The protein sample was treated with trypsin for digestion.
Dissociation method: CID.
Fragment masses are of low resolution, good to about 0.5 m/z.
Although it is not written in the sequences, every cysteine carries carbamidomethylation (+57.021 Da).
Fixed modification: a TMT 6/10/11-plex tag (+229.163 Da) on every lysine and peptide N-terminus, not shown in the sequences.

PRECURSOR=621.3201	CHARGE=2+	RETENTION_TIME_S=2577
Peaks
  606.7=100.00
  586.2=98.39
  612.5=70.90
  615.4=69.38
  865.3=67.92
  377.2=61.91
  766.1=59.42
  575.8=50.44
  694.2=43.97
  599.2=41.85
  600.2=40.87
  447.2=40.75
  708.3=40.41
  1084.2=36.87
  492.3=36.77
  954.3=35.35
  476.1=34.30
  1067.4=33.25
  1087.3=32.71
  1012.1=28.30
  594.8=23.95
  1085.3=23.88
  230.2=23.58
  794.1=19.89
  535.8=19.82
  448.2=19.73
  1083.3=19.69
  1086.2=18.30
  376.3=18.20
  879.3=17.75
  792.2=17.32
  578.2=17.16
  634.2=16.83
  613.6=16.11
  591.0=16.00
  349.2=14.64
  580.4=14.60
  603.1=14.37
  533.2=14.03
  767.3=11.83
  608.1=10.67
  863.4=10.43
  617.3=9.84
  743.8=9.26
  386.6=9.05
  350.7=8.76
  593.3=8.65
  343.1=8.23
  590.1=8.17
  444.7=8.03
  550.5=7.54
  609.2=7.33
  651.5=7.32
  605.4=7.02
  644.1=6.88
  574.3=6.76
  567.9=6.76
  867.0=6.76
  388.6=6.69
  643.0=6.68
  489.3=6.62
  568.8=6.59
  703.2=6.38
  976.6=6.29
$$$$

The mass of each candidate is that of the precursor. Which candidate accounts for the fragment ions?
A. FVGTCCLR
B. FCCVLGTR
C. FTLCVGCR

A.

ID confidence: 99%
Ion assignments: 608.1 y4, 766.1 y6, 865.3 y7, 377.2 b1, 476.1 b2, 533.2 b3, 634.2 b4, 794.1 b5, 954.3 b6, 1067.4 b7, 349.2 a1, 612.5 prec-18^2, 767.3 y6+i